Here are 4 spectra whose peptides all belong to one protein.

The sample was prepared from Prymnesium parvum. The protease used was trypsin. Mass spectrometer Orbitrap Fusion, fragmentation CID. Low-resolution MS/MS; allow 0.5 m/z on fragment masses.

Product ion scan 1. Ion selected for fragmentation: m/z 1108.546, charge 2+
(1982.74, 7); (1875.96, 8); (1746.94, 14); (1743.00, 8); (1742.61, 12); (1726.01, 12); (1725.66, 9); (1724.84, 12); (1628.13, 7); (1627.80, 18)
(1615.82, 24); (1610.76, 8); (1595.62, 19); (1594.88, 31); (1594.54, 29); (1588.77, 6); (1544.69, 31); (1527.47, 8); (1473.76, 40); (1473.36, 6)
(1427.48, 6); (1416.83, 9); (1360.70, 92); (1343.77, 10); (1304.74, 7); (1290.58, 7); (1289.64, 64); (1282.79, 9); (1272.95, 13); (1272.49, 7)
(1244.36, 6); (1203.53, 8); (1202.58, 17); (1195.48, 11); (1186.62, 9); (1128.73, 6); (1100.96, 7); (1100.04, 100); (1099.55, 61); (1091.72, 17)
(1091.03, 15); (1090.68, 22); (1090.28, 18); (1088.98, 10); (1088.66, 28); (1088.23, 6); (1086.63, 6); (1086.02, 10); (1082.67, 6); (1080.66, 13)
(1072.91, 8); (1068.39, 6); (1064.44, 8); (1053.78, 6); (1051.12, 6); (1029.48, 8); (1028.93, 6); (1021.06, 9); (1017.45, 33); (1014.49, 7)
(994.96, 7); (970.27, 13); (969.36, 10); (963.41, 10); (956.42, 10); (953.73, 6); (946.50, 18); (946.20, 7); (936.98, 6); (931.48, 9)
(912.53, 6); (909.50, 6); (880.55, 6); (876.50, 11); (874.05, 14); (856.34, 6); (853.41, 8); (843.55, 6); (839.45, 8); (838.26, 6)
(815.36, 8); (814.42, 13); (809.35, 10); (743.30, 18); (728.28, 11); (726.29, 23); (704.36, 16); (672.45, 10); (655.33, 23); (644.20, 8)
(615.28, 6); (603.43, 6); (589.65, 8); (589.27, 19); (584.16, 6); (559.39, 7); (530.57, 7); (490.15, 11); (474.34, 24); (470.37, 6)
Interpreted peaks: 470.37: b(4), 474.34: y(4), 584.16: b(5)-NH3, 589.27: y(5), 655.33: b(6)-NH3, 672.45: b(6), 704.36: y(6), 726.29: b(7)-NH3, 743.30: b(7), 814.42: y(7)-H2O or b(16)²⁺, 839.45: b(8)-NH3, 856.34: b(8), 874.05: y(17)²⁺, 909.50: b(9)-H2O, 946.50: y(8), 994.96: y(19)²⁺, 1014.49: b(10), 1017.45: y(9), 1088.66: y(10), 1100.04: precursor-H2O²⁺, 1128.73: b(11), 1202.58: y(11), 1203.53: y(11) iso1, 1289.64: y(12), 1290.58: y(12) iso1, 1360.70: y(13), 1473.76: y(14), 1544.69: y(15), 1610.76: b(16)-NH3, 1615.82: y(16), 1627.80: b(16), 1724.84: b(17)-H2O, 1725.66: b(17)-H2O iso1, 1743.00: b(17), 1746.94: y(17), 1875.96: y(18)
Call: QVLEMAALASNAANKDDAIDR (prob. 99%)

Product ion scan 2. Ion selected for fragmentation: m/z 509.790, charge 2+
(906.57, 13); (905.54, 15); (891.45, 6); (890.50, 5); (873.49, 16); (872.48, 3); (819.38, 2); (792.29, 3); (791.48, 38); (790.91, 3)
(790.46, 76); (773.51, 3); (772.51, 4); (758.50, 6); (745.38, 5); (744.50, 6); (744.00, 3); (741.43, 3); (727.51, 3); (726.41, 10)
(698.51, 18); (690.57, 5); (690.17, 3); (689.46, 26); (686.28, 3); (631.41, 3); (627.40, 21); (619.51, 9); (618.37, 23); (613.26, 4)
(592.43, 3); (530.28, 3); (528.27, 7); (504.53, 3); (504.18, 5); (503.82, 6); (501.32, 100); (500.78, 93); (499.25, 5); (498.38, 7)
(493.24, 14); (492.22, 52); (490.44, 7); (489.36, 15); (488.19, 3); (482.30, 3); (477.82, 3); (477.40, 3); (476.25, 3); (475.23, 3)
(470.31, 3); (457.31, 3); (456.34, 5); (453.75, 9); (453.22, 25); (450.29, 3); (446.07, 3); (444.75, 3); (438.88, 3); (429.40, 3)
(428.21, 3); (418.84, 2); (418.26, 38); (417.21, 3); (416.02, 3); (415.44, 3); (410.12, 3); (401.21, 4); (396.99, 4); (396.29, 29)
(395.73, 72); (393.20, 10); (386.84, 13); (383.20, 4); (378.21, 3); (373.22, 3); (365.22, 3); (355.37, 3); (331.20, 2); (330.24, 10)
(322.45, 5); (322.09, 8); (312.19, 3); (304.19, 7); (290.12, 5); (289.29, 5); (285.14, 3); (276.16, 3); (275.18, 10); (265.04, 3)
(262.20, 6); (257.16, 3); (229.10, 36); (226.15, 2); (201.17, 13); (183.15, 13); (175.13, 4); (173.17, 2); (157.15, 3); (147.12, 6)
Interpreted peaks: 147.12: y(1), 201.17: a(2), 229.10: b(2), 257.16: y(2)-H2O, 275.18: y(2), 312.19: b(3)-H2O, 330.24: b(3), 383.20: b(4)-H2O, 386.84: y(7)-H2O²⁺, 395.73: y(7)²⁺, 401.21: b(4), 453.22: y(8)²⁺, 489.36: y(4), 500.78: precursor-H2O²⁺, 530.28: b(5), 613.26: b(6)-H2O, 618.37: y(5), 619.51: y(5) iso1, 689.46: y(6), 726.41: b(7)-H2O, 727.51: b(7)-H2O iso1, 772.51: y(7)-H2O, 790.46: y(7), 872.48: b(8), 905.54: y(8)
Call: IDTAETIKK (prob. 99%)

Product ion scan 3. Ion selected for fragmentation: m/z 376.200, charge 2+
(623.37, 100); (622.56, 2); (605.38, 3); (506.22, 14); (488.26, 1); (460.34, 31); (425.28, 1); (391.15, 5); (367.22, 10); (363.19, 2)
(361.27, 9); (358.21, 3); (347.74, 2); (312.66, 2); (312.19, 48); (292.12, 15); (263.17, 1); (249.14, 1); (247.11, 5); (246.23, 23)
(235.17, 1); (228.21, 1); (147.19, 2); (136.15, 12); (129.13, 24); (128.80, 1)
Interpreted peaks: 129.13: b(2), 136.15: immonium Y, 147.19: y(1), 246.23: y(2), 292.12: b(3), 312.19: y(5)²⁺, 347.74: y(6)²⁺, 361.27: y(3), 367.22: precursor-H2O²⁺, 391.15: b(4), 460.34: y(4), 488.26: b(5)-H2O, 506.22: b(5), 623.37: y(5)
Call: GAYVDVK (prob. 99%)

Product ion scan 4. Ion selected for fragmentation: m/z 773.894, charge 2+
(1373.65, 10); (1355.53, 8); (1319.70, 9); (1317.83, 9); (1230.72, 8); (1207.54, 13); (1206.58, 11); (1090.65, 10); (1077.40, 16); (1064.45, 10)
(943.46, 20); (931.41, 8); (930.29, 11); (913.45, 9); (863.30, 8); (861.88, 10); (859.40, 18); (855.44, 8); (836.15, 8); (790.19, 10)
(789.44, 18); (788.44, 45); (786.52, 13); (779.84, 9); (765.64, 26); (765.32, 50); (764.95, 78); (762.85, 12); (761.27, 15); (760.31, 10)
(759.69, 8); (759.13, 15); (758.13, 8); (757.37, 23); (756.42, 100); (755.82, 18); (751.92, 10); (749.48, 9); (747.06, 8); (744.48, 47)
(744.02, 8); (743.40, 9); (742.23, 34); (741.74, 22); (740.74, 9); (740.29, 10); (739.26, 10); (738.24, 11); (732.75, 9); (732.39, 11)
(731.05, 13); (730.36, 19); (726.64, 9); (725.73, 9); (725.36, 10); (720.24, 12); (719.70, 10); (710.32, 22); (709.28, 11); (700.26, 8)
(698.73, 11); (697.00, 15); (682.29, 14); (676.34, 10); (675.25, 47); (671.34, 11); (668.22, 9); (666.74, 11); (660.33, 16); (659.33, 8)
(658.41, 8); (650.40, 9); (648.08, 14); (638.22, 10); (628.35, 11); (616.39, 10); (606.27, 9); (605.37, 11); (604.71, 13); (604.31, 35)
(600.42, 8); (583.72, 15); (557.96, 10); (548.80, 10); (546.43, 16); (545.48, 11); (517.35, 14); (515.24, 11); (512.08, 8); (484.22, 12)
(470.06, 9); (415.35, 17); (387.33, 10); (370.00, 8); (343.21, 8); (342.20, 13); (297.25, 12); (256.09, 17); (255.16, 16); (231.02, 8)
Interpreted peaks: 470.06: b(4), 517.35: y(5), 600.42: b(5)-NH3, 604.31: y(6), 660.33: a(6) or y(13)²⁺, 671.34: b(6)-NH3, 675.25: y(7), 676.34: y(7) iso1, 742.23: b(7)-NH3, 743.40: b(7)-NH3 iso1, 764.95: precursor-H2O²⁺, 788.44: y(8), 789.44: y(8) iso1, 855.44: b(8)-NH3, 859.40: y(9), 930.29: y(10), 931.41: y(10) iso1, 943.46: b(9), 1077.40: y(11), 1206.58: y(12), 1319.70: y(13)
Call: QVLEM(+15.99)AALASNAANK (prob. 99%)

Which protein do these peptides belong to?
Plasma membrane ATPase (AB1Y20_014485, A0AB34IDV0).

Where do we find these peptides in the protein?
QVLEMAALASNAANK (346-360), QVLEMAALASNAANKDDAIDR (346-366), IDTAETIKK (495-503), GAYVDVK (506-512).

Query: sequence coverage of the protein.
37 of 885 amino acid residues (4%).